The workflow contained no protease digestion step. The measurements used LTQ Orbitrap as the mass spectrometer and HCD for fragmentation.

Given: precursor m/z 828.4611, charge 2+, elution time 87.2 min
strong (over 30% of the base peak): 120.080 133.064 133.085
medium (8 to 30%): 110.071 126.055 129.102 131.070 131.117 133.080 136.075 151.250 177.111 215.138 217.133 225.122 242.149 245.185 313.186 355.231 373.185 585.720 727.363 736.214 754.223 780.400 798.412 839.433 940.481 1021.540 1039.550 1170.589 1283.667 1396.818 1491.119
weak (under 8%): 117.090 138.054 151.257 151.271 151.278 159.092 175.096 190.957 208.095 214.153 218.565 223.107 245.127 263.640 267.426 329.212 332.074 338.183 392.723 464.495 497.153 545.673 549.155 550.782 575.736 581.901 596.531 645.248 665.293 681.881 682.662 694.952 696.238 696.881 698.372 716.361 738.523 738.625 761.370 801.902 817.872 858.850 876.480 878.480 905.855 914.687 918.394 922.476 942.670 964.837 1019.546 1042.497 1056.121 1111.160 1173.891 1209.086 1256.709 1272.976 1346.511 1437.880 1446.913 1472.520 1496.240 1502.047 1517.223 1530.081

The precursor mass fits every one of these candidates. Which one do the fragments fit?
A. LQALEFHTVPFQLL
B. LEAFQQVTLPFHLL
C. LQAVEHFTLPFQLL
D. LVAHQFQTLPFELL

Candidate A. Compare the matched b and y ions: 7 for A, 1 for B, 5 for C and 1 for D.

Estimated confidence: confident, 99%
Fragment annotation: 245.185 (y2) | 242.149 (b2) | 313.186 (b3) | 839.433 (b7) | 940.481 (b8) | 1039.550 (b9) | 1283.667 (b11) | 355.231 (y3-H2O) | 225.122 (b2-NH3) | 922.476 (b8-H2O) | 1021.540 (b9-H2O) | 214.153 (a2) | 110.071 (Imm-H) | 120.080 (Imm-F)